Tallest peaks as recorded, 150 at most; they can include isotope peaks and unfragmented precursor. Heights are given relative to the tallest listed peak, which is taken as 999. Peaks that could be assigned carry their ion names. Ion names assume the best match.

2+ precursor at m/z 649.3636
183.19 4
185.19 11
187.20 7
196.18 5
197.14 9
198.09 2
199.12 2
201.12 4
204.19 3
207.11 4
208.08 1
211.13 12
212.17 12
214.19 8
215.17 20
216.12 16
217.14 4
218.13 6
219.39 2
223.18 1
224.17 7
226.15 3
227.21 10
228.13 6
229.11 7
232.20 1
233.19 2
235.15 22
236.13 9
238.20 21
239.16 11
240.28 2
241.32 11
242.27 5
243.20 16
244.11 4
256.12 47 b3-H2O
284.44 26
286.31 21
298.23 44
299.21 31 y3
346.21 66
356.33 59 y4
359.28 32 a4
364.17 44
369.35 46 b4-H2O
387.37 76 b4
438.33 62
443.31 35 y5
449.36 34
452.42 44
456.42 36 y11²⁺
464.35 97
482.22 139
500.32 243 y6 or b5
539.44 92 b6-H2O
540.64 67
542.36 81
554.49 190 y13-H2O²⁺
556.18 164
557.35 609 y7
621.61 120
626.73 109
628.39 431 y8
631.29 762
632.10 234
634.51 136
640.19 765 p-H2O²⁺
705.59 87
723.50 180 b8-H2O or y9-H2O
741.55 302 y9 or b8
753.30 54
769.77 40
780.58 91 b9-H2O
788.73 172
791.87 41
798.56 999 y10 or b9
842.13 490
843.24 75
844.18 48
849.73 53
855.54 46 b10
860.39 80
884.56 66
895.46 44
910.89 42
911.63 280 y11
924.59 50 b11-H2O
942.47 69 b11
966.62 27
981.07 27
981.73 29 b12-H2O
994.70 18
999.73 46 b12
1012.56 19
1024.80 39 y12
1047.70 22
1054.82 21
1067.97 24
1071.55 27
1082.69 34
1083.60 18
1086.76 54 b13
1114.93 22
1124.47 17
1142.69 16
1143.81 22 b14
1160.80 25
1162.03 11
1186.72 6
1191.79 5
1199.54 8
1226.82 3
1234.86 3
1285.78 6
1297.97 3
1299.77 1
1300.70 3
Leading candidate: ATTIIGIAGGSGSGK(+8.01) (99%)
Modifications: a heavy SILAC label on K15; Calculated monoisotopic mass: 1296.7129 Da; Bonds covered: 9 of 14; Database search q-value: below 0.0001; Source protein: Uridine kinase (udk, A6QHF2); Position in protein: 3-17; Order not fixed by the main ion series: A1-T3, I5-I7

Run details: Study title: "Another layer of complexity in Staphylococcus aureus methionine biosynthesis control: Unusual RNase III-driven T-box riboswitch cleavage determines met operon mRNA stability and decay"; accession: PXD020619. Sample source (organism): Staphylococcus aureus subsp. aureus str. Newman. Protease used: trypsin. Expect fragment mass errors of up to 0.5 m/z.